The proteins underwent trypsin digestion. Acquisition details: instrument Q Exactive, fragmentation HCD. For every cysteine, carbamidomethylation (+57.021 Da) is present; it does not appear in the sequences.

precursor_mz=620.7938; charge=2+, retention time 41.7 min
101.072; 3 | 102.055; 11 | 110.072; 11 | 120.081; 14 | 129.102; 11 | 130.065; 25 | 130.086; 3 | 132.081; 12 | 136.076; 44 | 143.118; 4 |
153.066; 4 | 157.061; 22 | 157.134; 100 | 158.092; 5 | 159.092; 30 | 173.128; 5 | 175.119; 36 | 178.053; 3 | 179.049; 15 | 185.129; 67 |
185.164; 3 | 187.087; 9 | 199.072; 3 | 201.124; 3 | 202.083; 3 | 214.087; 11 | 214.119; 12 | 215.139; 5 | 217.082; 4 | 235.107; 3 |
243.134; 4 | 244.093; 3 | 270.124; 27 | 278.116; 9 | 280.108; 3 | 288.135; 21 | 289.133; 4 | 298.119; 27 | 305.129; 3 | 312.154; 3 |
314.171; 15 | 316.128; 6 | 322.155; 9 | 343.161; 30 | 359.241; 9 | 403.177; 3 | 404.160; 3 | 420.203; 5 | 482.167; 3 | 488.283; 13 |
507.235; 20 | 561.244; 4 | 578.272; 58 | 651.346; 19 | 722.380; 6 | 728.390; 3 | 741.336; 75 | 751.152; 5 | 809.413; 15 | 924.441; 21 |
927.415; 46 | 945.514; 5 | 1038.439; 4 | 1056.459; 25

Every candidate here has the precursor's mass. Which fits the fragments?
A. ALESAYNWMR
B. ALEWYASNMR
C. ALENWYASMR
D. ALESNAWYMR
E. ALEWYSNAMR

B = ALEWYASNMR. Matches among the b and y ions: 5 for A, 9 for B, 5 for C, 5 for D and 7 for E.

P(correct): 99%
What each peak is: 102.055 (imm(E)), 136.076 (imm(Y)), 157.134 (a2), 158.092 (y1-NH3), 159.092 (imm(W)), 175.119 (y1), 185.129 (b2), 202.083 (int(SN)), 215.139 (int(LE-CO)), 235.107 (int(YA)), 243.134 (int(LE)), 288.135 (int(EW-CO)), 289.133 (y2-NH3), 298.119 (int(EW-H2O)), 314.171 (b3), 316.128 (int(EW)), 403.177 (y3-NH3), 404.160 (int(ASNM)), 420.203 (y3), 507.235 (y4), 561.244 (y5-NH3), 578.272 (y5), 741.336 (y6), 927.415 (y7), 1038.439 (y8-H2O), 1056.459 (y8)